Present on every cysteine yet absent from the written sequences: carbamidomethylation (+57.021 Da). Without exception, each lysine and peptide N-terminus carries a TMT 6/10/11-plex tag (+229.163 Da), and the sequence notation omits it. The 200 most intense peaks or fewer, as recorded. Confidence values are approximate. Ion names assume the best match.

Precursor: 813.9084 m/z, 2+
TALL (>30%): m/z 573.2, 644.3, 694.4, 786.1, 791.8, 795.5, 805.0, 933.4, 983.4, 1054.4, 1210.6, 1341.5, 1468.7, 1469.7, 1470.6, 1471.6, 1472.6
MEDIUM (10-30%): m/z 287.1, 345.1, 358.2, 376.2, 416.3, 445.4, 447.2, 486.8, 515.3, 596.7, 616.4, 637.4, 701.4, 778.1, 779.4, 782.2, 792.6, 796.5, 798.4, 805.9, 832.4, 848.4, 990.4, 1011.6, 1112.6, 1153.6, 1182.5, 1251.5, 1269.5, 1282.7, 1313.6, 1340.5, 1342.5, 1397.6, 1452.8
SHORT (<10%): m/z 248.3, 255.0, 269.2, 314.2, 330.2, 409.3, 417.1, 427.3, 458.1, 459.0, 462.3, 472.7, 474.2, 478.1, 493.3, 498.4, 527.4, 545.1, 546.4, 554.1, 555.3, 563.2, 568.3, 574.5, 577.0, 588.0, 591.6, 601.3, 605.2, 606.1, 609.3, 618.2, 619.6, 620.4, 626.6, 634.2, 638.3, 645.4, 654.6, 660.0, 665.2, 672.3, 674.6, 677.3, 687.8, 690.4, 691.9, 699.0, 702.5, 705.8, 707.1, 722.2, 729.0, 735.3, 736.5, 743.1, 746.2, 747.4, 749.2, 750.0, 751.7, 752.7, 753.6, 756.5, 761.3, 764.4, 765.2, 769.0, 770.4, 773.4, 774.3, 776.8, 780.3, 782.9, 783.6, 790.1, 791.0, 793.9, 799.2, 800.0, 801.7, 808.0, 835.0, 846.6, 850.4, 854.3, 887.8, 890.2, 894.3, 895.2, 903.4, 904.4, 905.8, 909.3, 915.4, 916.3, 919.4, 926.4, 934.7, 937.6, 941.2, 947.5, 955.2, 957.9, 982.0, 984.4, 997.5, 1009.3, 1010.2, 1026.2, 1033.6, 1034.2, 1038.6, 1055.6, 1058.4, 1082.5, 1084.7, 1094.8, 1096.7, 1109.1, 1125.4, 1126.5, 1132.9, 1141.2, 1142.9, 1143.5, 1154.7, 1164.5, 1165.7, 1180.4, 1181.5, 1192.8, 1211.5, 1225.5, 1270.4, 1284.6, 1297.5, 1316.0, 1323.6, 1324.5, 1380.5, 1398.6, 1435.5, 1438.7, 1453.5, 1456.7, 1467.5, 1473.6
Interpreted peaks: y4 at 474.2, y5 +Y at 637.4, y6 +G at 694.4, y7 +T at 795.5, y8 +M at 926.4, y9 +G at 983.4, y10 +A at 1054.4, y11 +Q at 1182.5, y12 +S at 1269.5, y13 +A at 1340.5, b1 +G at 287.1, b2 +A at 358.2, b3 +S at 445.4, b4 +Q at 573.2, b5 +A at 644.3, b6 +G at 701.4, b7 +M at 832.4, b8 +T at 933.4, b9 +G at 990.4, b10 +Y at 1153.6, b11 +G at 1210.6, b12 +M at 1341.5, b13 +P at 1438.7, y11-H2O at 1164.5, y12-H2O at 1251.5, b8-H2O at 915.4, a2 at 330.2, a5 at 616.4, precursor-H2O^2 at 805.0, b5 13C at 645.4, b6 13C at 702.5, y7 13C at 796.5, y9 13C at 984.4, b10 13C at 1154.7, b11 13C at 1211.5, y12 13C at 1270.4, b12 13C at 1342.5
Assignment: GASQAGMTGYGMPR[Methyl]
Chance of being right: 90%
Mods: methylation on R14; Chemical formula: C65[13C]4H112N19[15N]O21S2; Monoisotopic mass: 1625.7857 Da; Share of listed intensity explained: 41%; Bond coverage: 13 of 13; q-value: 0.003; Observed mass: 1625.802 Da; Residues whose order the peaks leave open: none

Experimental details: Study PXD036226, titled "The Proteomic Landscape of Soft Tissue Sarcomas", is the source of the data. The sample analysed here came from Homo sapiens. Conditions of this sample: material: formalin-fixed paraffin-embedded tumour tissue; clinical group: soft tissue sarcoma; mixed: 10 sarcoma patient samples plus pooled reference; fraction: high-pH fraction 04. The peptides come from proteins digested with trypsin. Spectra were acquired by CID fragmentation; the instrument was Orbitrap Fusion Lumos. Fragments were measured at unit resolution, so match them within 0.5 m/z.